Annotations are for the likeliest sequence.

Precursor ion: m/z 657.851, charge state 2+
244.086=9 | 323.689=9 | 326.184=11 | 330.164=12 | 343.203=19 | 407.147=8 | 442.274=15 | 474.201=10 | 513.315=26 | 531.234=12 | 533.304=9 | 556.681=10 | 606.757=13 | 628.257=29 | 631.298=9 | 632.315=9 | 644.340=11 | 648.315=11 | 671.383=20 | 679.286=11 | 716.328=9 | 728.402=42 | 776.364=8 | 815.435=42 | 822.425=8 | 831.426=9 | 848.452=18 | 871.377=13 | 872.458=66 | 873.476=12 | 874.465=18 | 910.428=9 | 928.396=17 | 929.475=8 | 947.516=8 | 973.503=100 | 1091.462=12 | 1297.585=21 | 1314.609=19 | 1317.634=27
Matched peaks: y11 at 973.503; y10 at 872.458; y8 at 728.402; y9 at 815.435; y5 at 513.315; y7 at 671.383; y3 at 343.203; y4 at 442.274; int(DLT) at 330.164; y3-NH3 at 326.184
Suggested sequence: LDLTGSGGTAVPAR 0.99
Modifications: none
Formula: C55H95N17O20
Cleavages seen: 8 of 13
Species: Mus musculus
Measured neutral mass: 1313.687 Da

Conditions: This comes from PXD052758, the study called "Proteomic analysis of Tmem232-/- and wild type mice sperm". The sample derives from Mus musculus. Conditions of this sample: material: sperm from caudal epididymis; time: 8 weeks old; multiplexed genotypes: Tmem232 knockout and wild type. Digestion enzyme: trypsin. Spectrometer: timsTOF Pro. Note that fragments of known charge are reported as if singly charged.